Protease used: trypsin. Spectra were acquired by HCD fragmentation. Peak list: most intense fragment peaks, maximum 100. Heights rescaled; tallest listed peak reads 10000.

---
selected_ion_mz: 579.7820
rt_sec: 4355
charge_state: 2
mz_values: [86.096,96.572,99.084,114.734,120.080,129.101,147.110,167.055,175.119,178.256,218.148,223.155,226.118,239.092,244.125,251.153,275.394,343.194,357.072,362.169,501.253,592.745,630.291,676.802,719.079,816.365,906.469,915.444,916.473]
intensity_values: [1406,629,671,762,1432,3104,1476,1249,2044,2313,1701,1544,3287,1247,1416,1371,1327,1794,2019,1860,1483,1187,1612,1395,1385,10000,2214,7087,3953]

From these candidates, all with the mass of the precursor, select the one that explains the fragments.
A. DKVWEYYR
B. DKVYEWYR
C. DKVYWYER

Answer: A, DKVWEYYR.

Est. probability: 99%
Identified fragments: y1 (175.119), b2-H2O (226.118), b2 (244.125), b3 (343.194), y3 (501.253), y4 (630.291), y5 (816.365), y6 (915.444)